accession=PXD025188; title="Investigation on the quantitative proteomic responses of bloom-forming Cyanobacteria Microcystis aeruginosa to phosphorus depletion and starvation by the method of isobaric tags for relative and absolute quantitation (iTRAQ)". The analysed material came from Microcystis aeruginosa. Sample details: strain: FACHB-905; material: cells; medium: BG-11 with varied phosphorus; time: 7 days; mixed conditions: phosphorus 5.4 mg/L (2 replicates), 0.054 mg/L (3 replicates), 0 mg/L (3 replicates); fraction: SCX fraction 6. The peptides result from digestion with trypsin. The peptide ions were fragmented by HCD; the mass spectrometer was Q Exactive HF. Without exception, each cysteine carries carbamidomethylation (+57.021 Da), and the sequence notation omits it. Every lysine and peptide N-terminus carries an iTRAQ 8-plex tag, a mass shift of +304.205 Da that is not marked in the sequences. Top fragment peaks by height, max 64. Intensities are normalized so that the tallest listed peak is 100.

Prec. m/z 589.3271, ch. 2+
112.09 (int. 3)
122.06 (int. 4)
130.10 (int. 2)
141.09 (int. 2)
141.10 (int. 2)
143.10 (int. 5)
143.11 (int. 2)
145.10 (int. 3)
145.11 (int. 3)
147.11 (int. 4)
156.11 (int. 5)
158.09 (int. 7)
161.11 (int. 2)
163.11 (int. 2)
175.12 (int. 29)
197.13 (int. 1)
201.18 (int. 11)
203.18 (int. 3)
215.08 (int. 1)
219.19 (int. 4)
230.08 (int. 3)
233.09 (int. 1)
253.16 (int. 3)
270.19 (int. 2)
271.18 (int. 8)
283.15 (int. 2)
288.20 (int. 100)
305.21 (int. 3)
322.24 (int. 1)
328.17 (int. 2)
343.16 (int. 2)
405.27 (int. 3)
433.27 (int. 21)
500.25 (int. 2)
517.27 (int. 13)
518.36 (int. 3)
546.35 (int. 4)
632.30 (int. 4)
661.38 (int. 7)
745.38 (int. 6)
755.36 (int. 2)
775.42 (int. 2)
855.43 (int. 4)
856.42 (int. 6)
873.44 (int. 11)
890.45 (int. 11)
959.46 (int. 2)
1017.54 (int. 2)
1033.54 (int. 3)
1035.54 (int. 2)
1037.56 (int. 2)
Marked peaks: y1 +R (175.12); y2 +L (288.20); y4 +ND (517.27); y5 +D (632.30); y6 +L (745.38); b1 +Q (433.27); b2 +L (546.35); b3 +D (661.38); b4 +N (775.42); b5 +D (890.45); y1-NH3 (158.09); y2-H2O (270.19); y2-NH3 (271.18); y4-NH3 (500.25); a1 (405.27); a2 (518.36); DN internal (230.08); LDN internal (343.16); immonium R-NH3 (112.09)
Proposed peptide: QLDNDLR
Estimated confidence: 99%
Mods: only the fixed ones; Chemical formula: C42[13C]7H84N15[15N]O17; Theoretical neutral mass: 1176.6406 Da; Mass error: -0.8 ppm; Share of listed intensity explained: 69%; Backbone bonds with an ion: 6 of 6; Protein's organism: Microcystis aeruginosa; Observed mass: 1176.640 Da; Stretches of unproven order: none